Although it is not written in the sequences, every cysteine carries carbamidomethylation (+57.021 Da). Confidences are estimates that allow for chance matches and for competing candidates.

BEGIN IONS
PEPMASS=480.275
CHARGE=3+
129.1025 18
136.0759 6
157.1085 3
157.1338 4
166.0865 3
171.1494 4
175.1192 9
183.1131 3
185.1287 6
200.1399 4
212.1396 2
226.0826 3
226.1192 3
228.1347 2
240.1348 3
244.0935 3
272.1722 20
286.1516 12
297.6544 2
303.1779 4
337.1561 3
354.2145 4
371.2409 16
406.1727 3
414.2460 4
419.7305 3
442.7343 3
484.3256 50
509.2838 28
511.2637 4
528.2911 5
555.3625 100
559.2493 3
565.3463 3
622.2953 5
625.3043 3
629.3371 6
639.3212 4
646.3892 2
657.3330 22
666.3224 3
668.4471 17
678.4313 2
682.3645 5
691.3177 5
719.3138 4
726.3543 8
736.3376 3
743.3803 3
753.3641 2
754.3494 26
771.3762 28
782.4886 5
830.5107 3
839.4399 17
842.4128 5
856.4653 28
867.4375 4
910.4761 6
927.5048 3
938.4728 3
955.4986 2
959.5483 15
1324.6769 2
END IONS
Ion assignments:
  175.1192 y_1+ +R
  272.1722 y_2+ +P
  371.2409 y_3+ +V
  484.3256 y_4+ +I
  555.3625 y_5+ +A
  668.4471 y_6+ +I
  782.4886 y_7+ +N
  286.1516 b_2+ +RE
  414.2460 b_3+ +K
  528.2911 b_4+ +N
  657.3330 b_5+ +E
  771.3762 b_6+ +N
  442.7343 b_7++ +I
  955.4986 b_8+ +A
  157.1085 y_1-H2O+
  354.2145 y_3-NH3+
  511.2637 b_4-NH3+
  639.3212 b_5-H2O+
  753.3641 b_6-H2O+
  754.3494 b_6-NH3+
  867.4375 b_7-NH3+
  938.4728 b_8-NH3+
  629.3371 a_5+
  743.3803 a_6+
  927.5048 a_8+
  157.1338 internal-IA-CO
  185.1287 internal-IA
  200.1399 internal-NI-CO
  226.0826 internal-NE-H2O
  228.1347 internal-NI
  244.0935 internal-NE
Plausible peptides:
1. REKNENIAIVPR (0.99)
Modified residues: none | Calculated mass: 1437.8052 Da | Intensity explained: 65% | Bonds covered: 10 of 11 | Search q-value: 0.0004 | Protein: GH18 domain-containing protein (chil-10, Q18607) | Position in protein: 122-133 | Specificity: one end was not made by the enzyme | Order taken from the database: R1-E2

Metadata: Material from Caenorhabditis elegans was analysed. Recorded for this sample: strain: syp-4::ha(ie29); gfp::cosa-1(meIs8); genotype: HA-tagged SYP-4, GFP-tagged COSA-1; material: meiotic nuclei from germline; time: young adult (48 hours after L1); medium: peptone-enriched nematode growth medium with E. coli OP50; treatment: bait: anti-HA antibody (SYP-4::HA); extract: anti-HA immunoprecipitation, in-gel digestion. Proteins were digested with chymotrypsin.